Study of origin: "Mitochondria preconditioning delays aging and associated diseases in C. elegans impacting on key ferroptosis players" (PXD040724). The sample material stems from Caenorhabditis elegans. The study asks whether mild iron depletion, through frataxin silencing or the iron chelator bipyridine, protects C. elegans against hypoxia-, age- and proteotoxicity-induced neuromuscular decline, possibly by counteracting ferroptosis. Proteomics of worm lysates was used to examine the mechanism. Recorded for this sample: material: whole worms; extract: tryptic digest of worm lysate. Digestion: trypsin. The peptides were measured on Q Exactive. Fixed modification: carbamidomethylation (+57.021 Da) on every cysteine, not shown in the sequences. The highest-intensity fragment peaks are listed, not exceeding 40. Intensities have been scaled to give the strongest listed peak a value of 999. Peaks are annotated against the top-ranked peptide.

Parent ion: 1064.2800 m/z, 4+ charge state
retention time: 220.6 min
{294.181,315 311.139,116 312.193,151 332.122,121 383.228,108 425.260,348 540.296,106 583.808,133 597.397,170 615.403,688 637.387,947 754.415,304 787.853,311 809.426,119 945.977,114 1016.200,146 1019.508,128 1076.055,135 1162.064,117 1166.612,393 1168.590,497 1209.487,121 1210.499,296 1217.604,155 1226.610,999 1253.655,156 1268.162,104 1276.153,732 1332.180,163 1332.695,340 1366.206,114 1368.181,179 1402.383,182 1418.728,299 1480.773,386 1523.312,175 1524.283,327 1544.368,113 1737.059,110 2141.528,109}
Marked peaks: 294.181 = internal PLT-H2O | 311.139 = b2 | 312.193 = internal PLT | 383.228 = internal PLTA | 425.260 = y3 | 540.296 = y4 | 583.808 = y10^2 | 754.415 = y6 | 809.426 = y15^2 | 945.977 = y17^2 | 1019.508 = y18^2 | 1076.055 = y19^2 | 1166.612 = y10 | 1168.590 = y21^2 | 1209.487 = b9 | 1217.604 = y22-NH3^2 | 1253.655 = y11 | 1332.180 = y24^2 | 1480.773 = y14 | 1523.312 = y28^2
Plausible peptides:
1. YFTDLFDCFPLTALVDGQIFCLHGGLSPSIDTLDHIR, probability 0.90
Mods: only the fixed ones
Error: +7.2 ppm
Backbone bonds with an ion: 14 of 36
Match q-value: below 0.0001
Source protein: Serine/threonine-protein phosphatase 2A catalytic subunit (let-92, G5EGK8)
Observed mass: 4253.091 Da
Residues the ladder does not order: Y1-F2, T3-F9, P10-A13, L14-D16, G17-Q18, C21-L22, G24-L26, P28-D31, T32-L33, H35-R37